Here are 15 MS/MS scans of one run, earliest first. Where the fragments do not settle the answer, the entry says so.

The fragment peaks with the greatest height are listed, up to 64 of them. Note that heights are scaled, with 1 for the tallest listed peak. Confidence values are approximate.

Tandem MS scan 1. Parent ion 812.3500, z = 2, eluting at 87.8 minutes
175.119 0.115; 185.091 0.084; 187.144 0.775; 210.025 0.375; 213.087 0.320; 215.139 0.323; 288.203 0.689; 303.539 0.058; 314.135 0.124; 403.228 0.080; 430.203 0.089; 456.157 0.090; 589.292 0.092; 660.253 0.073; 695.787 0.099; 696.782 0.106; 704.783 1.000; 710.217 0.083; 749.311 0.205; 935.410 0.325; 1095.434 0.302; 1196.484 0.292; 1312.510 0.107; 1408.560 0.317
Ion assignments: y_1 +R (175.119), y_2 +I (288.203), y_3 +D (403.228), y_5 +GE (589.292), y_7 +WC(+57.02) (935.410), y_8 +C(+57.02) (1095.434), y_9 +T (1196.484), y_11 +PD (1408.560), y_11^2 (704.783), b_2 +TI (215.139), a_2 (187.144), PD-CO internal (185.091), PD internal (213.087), PDT internal (314.135)
Peptide matches: {"TIPDTC(+57.02)WC(+57.02)GEDIR picked at isotope +1": "firm, 99%"}
Modifications: carbamidomethylation on C6 and carbamidomethylation on C8

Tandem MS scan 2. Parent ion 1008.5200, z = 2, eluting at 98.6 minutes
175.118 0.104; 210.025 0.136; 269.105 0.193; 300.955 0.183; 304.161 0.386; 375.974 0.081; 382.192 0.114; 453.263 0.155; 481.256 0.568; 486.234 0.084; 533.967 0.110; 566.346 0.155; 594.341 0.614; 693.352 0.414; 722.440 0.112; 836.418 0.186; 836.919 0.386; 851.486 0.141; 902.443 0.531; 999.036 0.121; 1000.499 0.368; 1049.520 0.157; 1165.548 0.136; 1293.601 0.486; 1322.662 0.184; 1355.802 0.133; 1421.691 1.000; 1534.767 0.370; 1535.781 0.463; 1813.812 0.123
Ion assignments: y_1 +R (175.118), y_2 +E (304.161), y_5 +FLE (693.352), y_8 +QID (1049.520), y_10 +ED (1293.601), y_11 +K (1421.691), y_12 +I (1534.767), y_13^2 +H (836.418), b_4 (481.256), b_5 +I (594.341), b_6 +K (722.440), b_7 +E (851.486), b_11 (1322.662), a_4 (453.263), a_5 (566.346), MH internal (269.105), MHI internal (382.192), y_13^2 iso1 (836.919), y_12 iso1 (1535.781)
Peptide matches: {"IVMHIKEDQIDFLEER picked at isotope +1": "firm, 99%"}
Modifications: none

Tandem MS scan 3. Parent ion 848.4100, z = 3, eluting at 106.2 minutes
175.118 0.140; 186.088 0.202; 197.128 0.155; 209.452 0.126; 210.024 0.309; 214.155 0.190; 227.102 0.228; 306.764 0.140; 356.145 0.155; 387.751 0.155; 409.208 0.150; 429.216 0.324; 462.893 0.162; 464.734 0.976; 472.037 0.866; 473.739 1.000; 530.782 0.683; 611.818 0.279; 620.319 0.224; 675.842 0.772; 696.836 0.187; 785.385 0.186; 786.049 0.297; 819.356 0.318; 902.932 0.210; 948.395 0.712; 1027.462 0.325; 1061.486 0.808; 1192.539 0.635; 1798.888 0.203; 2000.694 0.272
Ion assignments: y_1 +R (175.118), y_7 (819.356), y_8 +E (948.395), y_9 +L (1061.486), y_10 +M (1192.539), b_9^2 (473.739), b_11^2 +LY (611.818), b_12^2 +Q (675.842), b_8-H2O^2 (429.216), b_9-H2O^2 (464.734), QG internal (186.088)
Peptide matches: {"HEVTAHVTALYQMLENDEQGTR picked at isotope +1": "good, 90%"}
Modifications: none

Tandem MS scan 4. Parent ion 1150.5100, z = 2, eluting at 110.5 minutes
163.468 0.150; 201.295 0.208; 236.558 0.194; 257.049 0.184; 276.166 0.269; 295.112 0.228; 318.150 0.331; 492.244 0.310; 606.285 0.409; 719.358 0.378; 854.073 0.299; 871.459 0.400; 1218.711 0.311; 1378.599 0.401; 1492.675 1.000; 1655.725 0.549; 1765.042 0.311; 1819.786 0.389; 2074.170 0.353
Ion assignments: y_2 +TR (276.166), y_4 +SE (492.244), y_5 +N (606.285), y_6 +L (719.358), y_12 (1492.675), y_13 +Y (1655.725), b_3 +SVM (318.150), MY internal (295.112)
Peptide matches: {"SVMYYYNEQEC(+57.02)ILNSETR picked at isotope +1": "good, 90%"}
Modifications: carbamidomethylation on C11

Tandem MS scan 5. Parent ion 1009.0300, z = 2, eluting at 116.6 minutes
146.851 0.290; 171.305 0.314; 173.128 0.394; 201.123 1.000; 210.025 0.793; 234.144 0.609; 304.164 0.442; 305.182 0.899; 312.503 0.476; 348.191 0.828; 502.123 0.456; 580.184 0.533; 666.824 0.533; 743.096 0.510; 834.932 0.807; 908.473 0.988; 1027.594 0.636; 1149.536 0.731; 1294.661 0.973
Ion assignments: y_2 +SK (234.144), y_3 +A (305.182), y_12 (1294.661), y_16^2 (834.932), y_17^2 +F (908.473), b_2 +TV (201.123), b_3 +F (348.191), a_2 (173.128)
Peptide matches: {"TVFFGAVGKDQYGDLLASK picked at isotope +1": "good, 90%"}
Modifications: none

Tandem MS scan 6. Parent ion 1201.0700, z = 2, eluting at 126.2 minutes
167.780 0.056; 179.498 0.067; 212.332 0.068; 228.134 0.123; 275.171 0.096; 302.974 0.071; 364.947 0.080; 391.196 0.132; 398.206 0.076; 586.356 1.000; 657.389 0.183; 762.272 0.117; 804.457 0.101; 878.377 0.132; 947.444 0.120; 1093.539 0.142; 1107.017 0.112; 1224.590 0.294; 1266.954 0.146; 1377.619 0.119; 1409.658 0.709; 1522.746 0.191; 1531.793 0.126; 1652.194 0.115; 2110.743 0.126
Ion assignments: y_2 +QK (275.171), y_5 +PTL (586.356), y_6 +A (657.389), y_7 +F (804.457), y_10 +SSD (1093.539), y_11 +M (1224.590), y_13 +GQ (1409.658), y_14 +I (1522.746), b_2 +VQ (228.134), b_3 +Y (391.196), b_8 (878.377)
Peptide matches: {"VQYAAC(+57.02)NAIGQMSSDFAPTLQK picked at isotope +1": "good, 90%"}
Modifications: carbamidomethylation on C6

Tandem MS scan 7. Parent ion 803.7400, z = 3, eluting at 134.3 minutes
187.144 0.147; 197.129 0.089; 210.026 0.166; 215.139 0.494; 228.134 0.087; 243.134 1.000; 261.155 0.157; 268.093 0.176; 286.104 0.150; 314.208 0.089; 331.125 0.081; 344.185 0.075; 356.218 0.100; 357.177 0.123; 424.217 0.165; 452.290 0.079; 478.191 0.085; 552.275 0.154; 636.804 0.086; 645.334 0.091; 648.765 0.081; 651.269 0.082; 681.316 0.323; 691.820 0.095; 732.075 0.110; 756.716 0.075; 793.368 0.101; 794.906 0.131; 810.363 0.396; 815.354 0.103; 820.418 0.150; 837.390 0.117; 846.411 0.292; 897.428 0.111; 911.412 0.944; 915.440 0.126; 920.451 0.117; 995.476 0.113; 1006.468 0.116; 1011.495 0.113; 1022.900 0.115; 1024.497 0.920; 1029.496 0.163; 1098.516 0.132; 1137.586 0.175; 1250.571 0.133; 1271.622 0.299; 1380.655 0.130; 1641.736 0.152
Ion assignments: y_2 +NK (261.155), y_3 +Y (424.217), y_4 +Q (552.275), y_5 +E (681.316), y_6 +E (810.363), y_7 +T (911.412), y_8 +L (1024.497), y_9 +L (1137.586), y_11 +NE (1380.655), b_2 +LE (243.134), b_3 +I (356.218), b_8 (915.440), b_11 +LNE (1271.622), y_8-H2O (1006.468), b_8-H2O (897.428), b_9-NH3 (1011.495), a_2 (215.139), LN internal (228.134), SNE internal (331.125), LNE internal (357.177)
Peptide matches: {"LEITSNEQLNELLTEEQYNK picked at isotope +1": "firm, 98%"}
Modifications: none

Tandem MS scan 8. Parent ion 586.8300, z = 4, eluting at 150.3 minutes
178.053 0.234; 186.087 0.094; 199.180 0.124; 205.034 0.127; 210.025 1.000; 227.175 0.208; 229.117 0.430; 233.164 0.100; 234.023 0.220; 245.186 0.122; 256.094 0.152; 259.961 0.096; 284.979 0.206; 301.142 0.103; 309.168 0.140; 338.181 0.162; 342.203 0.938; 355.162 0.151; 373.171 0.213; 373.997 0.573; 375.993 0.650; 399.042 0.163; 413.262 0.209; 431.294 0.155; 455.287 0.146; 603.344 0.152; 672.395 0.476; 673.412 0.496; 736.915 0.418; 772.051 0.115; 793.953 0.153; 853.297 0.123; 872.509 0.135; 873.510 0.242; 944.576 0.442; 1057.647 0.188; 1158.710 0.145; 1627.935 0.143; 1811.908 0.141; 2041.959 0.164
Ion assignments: y_4 (431.294), y_6 +LE (673.412), y_9 +ASL (944.576), y_10 +L (1057.647), y_11 +T (1158.710), y_13^2 +GQ (672.395), y_14^2 +E (736.915), y_17^2 +SAL (872.509), b_4 (373.171), b_4-H2O (355.162)
Peptide matches: {"VDSAVQSALEGQTLASLLEGVKK picked at isotope +1": "good, 85%", "something else": "speculative, 15%"}
Modifications: none

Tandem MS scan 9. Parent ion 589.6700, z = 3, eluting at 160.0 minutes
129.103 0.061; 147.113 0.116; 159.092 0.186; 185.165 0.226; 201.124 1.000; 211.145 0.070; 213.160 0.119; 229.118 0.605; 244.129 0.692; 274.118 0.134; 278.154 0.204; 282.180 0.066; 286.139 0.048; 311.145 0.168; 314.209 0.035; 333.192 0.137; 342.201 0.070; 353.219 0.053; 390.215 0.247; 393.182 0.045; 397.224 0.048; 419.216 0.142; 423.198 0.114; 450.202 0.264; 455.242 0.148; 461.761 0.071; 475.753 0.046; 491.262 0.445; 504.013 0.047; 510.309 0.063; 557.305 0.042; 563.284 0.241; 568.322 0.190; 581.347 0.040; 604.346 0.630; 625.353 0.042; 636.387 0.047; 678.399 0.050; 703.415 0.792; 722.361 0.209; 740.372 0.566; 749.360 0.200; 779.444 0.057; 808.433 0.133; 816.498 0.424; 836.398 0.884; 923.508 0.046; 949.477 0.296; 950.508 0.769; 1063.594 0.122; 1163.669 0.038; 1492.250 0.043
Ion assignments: y_1 +K (147.113), y_2 +W (333.192), y_3 +G (390.215), y_4 +T (491.262), y_5 +I (604.346), y_6 +V (703.415), y_7 +I (816.498), b_4 (455.242), b_5 +L (568.322), b_6 +G (625.353), b_7 +D (740.372), b_8^2 +P (419.216), b_9 +L (950.508), b_9^2 (475.753), b_10 +I (1063.594), y_1-H2O (129.103), b_7-H2O (722.361), IV-CO internal (185.165), PL internal (211.145), IV internal (213.160), LGD internal (286.139), VIT internal (314.209), HLGD internal (423.198), Imm-W (159.092)
Peptide matches: {"GFIHLGDPLIVITGWK picked at isotope +1": "firm, 99%"}
Modifications: none

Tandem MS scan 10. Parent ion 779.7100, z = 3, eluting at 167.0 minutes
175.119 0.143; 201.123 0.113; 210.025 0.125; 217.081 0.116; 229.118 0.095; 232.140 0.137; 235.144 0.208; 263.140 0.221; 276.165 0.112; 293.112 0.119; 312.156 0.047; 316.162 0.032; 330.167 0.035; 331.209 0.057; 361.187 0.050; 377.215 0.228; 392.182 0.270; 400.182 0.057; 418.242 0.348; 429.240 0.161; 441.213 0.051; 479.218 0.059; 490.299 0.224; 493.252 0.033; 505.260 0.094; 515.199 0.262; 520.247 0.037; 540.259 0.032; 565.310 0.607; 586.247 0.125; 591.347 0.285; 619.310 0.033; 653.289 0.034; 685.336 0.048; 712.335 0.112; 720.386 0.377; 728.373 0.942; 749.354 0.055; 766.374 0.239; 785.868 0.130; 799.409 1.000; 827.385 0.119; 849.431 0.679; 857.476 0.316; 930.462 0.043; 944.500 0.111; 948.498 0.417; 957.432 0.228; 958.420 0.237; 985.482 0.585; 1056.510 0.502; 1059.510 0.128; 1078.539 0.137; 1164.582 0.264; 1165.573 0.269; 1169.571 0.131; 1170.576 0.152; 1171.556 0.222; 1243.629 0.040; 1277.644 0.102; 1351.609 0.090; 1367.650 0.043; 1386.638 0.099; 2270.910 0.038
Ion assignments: y_1 +R (175.119), y_2 +G (232.140), y_3 +V (331.209), y_4 +S (418.242), y_5 +F (565.310), y_6 +Y (728.373), y_7 +A (799.409), y_8 +W (985.482), y_8^2 (493.252), y_9 +A (1056.510), y_10 +D (1171.556), y_12 +SQ (1386.638), y_14^2 +PS (785.868), b_2 +VY (263.140), b_3 +E (392.182), b_4 +I (505.260), b_5 +N (619.310), b_6 +F (766.374), b_12 (1351.609), y_9-NH3^2 (520.247), b_6-NH3 (749.354), a_2 (235.144), YE internal (293.112), PSSQ internal (400.182), PSSQDA internal (586.247)
Peptide matches: {"VYEINFPSSQDAWAYFSVGR picked at isotope +1": "firm, 99%"}
Modifications: none

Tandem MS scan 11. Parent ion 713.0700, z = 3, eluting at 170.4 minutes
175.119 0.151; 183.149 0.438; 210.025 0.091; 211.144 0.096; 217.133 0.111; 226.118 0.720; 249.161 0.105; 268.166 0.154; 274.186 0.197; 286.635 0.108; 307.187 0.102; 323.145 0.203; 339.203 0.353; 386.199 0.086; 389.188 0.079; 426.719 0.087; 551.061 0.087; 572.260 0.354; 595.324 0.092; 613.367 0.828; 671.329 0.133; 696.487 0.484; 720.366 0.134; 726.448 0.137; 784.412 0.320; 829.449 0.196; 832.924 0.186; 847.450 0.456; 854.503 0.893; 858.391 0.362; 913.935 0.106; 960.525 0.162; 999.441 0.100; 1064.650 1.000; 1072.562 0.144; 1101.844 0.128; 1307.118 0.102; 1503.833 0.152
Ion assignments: y_1 +R (175.119), y_2 +V (274.186), y_5 +PLE (613.367), y_5^2 (307.187), y_6 +L (726.448), y_8 +GA (854.503), y_10 +PL (1064.650), b_7 (847.450), b_9 +PQ (1072.562), y_3-NH3 (386.199), b_7-H2O (829.449), a_2 (249.161), LP-CO internal (183.149), LP internal (211.144), PQ internal (226.118), PLG internal (268.166), LPQ internal (339.203)
Peptide matches: {"YLQTIDLPQPLGALPLEVR picked at isotope +1": "good, 85%", "something else": "speculative, 15%"}
Modifications: none

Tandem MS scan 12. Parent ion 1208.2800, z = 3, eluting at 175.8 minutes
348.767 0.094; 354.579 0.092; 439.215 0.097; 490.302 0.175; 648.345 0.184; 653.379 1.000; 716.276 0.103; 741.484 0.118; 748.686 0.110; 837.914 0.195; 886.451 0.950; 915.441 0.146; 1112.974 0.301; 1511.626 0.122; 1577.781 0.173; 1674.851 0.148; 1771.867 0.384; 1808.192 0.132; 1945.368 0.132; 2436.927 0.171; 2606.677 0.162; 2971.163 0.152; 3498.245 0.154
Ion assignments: y_5 (648.345), y_14 (1577.781), y_15 +P (1674.851), y_15^2 (837.914), y_16 +P (1771.867), y_16^2 (886.451)
Peptide matches: {"SNGLGPVIAGNSSLPVINC(+57.02)PPPSESTSLDIWSSLR picked at isotope +1": "speculative, 25%", "SN(+0.98)GLGPVIAGNSSLPVINC(+57.02)PPPSESTSLDIWSSLR": "speculative, 25%", "something else": "tentative, 50%"}

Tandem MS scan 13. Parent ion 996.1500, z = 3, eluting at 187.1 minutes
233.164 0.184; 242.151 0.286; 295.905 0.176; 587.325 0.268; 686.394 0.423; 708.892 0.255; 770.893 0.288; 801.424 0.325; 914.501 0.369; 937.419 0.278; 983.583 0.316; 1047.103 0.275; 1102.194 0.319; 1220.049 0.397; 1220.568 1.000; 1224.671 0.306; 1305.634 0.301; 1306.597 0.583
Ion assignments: y_5 (587.325), y_6 +V (686.394), y_7 +D (801.424), y_8 +I (914.501), y_11 +DEF (1305.634), a_2 (233.164)
Peptide matches: {"IFNADVIFREDC(+57.02)TVDEFIDVIQGNR picked at isotope +1": "tentative, 40%", "IFN(+0.98)ADVIFREDC(+57.02)TVDEFIDVIQGNR": "speculative, 15%", "something else": "tentative, 45%"}

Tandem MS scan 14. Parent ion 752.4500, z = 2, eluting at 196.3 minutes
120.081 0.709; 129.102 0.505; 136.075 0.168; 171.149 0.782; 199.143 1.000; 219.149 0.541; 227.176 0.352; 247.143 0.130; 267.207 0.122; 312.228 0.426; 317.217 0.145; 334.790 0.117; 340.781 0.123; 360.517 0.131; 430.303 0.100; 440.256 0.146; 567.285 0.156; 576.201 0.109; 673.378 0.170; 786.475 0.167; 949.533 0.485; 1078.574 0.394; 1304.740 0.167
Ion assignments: y_3 +LGK (317.217), y_4 +L (430.303), y_6 +NE (673.378), y_7 +L (786.475), y_8 +Y (949.533), y_9 +E (1078.574), y_11 +LL (1304.740), b_2 +VV (199.143), b_3 +L (312.228), y_1-H2O (129.102), a_2 (171.149), LL internal (227.176), Imm-Y (136.075)
Peptide matches: {"VVLLEYLNELLGK picked at isotope +1": "firm, 99%"}
Modifications: none

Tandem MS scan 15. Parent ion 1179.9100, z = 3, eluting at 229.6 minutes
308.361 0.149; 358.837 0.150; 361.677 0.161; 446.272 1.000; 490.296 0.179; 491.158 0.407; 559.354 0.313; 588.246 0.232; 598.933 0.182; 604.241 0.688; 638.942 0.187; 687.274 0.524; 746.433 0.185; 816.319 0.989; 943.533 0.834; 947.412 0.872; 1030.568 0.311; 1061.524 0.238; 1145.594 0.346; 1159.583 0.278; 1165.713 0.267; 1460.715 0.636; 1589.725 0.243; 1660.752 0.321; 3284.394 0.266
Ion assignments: y_4 (446.272), y_5 +I (559.354), y_8 +PTW (943.533), y_9 +S (1030.568), y_10 +D (1145.594), y_13 +GEE (1460.715), y_14 +E (1589.725)
Peptide matches: {"C(+57.02)SPYLTEILVGC(+57.02)EQLIAEGEEDSPTWISAIR picked at isotope +1": "good, 85%", "something else": "speculative, 15%"}
Modifications: carbamidomethylation on C1 and carbamidomethylation on C12

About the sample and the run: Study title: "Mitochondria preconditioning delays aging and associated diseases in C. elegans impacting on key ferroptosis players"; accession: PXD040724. Organism(s): Caenorhabditis elegans. Sample conditions: material: whole worms; extract: tryptic digest of worm lysate. enzyme=trypsin. Measured on Q Exactive.